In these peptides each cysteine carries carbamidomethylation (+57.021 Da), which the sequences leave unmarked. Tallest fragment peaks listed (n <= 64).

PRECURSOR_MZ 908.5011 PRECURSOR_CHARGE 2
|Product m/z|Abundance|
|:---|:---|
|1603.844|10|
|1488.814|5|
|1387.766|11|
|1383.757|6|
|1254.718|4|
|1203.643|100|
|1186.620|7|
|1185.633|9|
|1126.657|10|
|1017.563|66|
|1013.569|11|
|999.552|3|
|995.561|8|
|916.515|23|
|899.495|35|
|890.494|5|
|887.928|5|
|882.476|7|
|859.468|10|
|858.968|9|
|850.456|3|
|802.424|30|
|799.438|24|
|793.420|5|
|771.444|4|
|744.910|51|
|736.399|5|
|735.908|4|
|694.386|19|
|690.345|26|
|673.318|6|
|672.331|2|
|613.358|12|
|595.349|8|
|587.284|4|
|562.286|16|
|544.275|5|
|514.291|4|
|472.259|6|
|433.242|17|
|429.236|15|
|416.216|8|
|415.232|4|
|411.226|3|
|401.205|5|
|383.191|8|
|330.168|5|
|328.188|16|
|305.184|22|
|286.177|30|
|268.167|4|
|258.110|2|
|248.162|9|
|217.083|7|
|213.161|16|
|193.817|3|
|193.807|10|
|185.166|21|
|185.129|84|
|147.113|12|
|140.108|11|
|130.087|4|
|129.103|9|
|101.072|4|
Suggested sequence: [Acetyl]-VLETKWTLLQEQGTK
Assignment confidence: low, 55%
Other contenders: VLETK[Acetyl]WTLLQEQGTK, low, 40%
Localization is not certain.
Fragment ions (first sequence): 101.072: Imm-Q; 129.103: y1-H2O; 130.087: y1-NH3; 147.113: y1; 248.162: y2; 258.110: internal-QE; 305.184: y3; 415.232: y4-H2O; 416.216: y4-NH3; 433.242: y4; 544.275: y5-H2O; 562.286: y5; 595.349: b5-H2O; 613.358: b5; 672.331: y6-H2O; 673.318: y6-NH3; 690.345: y6; 771.444: a6; 799.438: b6; 882.476: b7-H2O; 899.495: prec-H2O(2+); 916.515: y8; 995.561: b8-H2O; 999.552: y9-H2O; 1013.569: b8; 1017.563: y9; 1126.657: b9; 1185.633: y10-H2O; 1186.620: y10-NH3; 1203.643: y10; 1254.718: b10; 1383.757: b11

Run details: The analysed material came from Homo sapiens. Recorded for this sample: material: saliva; clinical group: healthy; fraction: 6. Digestion of the proteins employed trypsin. Note that fragmentation was by HCD.